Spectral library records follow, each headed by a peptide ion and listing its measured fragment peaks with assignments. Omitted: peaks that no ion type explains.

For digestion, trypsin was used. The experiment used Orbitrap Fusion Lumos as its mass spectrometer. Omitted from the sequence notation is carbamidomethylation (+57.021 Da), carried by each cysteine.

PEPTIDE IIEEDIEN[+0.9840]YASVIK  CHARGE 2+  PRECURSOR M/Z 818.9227
136.076 / 32 <immonium Y> | 147.113 / 23 <y1> | 199.181 / 100 <a2> | 201.123 / 23 <internal DI-CO>
215.139 / 15 <internal IE-CO> | 227.176 / 37 <b2> | 229.118 / 11 <internal DI> | 241.082 / 11 <internal EE-H2O>
243.134 / 25 <internal IE> | 259.093 / 10 <internal EE> | 260.198 / 16 <y2> | 356.110 / 12 <internal EED-H2O>
359.266 / 7 <y3> | 374.122 / 12 <internal EED> | 446.298 / 19 <y4> | 487.204 / 9 <internal IEED>
517.334 / 10 <y5> | 680.400 / 19 <y6> | 795.426 / 24 <y7> | 906.459 / 8 <y8-H2O>
924.471 / 36 <y8> | 1037.552 / 17 <y9> | 1152.579 / 30 <y10> | 1281.619 / 22 <y11>
1392.660 / 11 <y12-H2O> | 1410.662 / 42 <y12> | 1523.742 / 6 <y13>
Match confidence: high